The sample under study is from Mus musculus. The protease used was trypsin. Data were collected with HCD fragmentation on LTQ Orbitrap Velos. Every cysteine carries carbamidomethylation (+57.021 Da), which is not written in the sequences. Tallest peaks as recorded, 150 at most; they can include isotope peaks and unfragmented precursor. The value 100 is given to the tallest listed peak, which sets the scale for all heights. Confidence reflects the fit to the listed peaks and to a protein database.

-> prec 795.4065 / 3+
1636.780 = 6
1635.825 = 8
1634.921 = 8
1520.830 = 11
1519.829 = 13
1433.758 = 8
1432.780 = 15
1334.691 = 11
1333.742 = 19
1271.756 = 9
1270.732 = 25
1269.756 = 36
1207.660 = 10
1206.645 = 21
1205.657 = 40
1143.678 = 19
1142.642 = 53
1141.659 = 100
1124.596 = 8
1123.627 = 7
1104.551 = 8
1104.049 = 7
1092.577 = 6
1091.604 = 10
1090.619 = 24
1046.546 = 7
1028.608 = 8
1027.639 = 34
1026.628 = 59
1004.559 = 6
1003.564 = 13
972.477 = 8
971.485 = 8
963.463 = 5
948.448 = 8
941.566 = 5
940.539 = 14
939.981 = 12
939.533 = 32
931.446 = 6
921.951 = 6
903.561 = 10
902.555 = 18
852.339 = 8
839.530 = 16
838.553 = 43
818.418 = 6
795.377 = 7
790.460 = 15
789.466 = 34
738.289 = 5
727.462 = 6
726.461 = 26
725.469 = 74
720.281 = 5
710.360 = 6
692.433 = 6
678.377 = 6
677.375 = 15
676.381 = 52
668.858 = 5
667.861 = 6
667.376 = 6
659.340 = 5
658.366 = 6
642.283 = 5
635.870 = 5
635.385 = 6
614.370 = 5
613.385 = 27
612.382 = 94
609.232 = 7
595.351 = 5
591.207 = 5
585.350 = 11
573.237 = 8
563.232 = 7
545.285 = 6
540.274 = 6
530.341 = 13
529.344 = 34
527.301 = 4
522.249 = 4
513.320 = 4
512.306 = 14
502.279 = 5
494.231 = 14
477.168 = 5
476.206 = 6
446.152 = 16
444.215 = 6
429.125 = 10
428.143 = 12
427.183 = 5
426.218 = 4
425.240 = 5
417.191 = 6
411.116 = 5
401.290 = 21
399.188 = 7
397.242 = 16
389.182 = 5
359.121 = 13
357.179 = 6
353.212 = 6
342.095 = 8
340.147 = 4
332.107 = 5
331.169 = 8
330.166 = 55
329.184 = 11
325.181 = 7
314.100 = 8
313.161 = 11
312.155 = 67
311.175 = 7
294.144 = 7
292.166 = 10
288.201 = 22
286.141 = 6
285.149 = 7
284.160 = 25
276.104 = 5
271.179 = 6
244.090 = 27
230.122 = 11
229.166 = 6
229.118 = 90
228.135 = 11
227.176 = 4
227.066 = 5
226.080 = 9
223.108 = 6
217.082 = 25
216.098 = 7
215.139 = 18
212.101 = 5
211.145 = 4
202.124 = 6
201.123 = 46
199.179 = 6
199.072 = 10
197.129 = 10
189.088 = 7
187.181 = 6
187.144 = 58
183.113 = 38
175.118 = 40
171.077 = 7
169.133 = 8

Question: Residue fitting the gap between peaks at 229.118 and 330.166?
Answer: The separation is 101.048, consistent with threonine (T) at residue mass 101.048.

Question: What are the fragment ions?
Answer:
175.12 y1 +R
288.20 y2 +L
401.29 y3 +L
529.34 y4 +Q
676.38 y5 +M(+15.99)
789.47 y6 +I
902.56 y7 +L
1090.62 y9 +ST
1205.66 y10 +D
1333.74 y11 +K
667.38 y11++
971.49 y16++
229.12 b2 +LD
330.17 b3 +T
271.18 y2-NH3
612.38 y5-CH4SO
725.47 y6-CH4SO
838.55 y7-CH4SO
1026.63 y9-CH4SO
1141.66 y10-CH4SO
1269.76 y11-CH4SO
658.37 y11-H2O++
312.16 b3-H2O
425.24 b4-H2O
540.27 b5-NH3
201.12 a2
314.10 int EDS-H2O
329.18 int TLN
332.11 int EDS
357.18 int LNE
359.12 int NED
389.18 int IM(+15.99)Q
446.15 int NEDS
202.12 a2 M+1
230.12 b2 M+1
313.16 b3-H2O M+1
331.17 b3 M+1
613.39 y5-CH4SO M+1
903.56 y7 M+1
1027.64 y9-CH4SO M+1

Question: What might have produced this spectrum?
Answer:
1. LDTLNEDSYKDSTLIM(+15.99)QLLR 99%

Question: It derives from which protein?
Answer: 14-3-3 protein eta (Ywhah, P68510), residues 208 to 227; it is shared, with other genes numbering 2.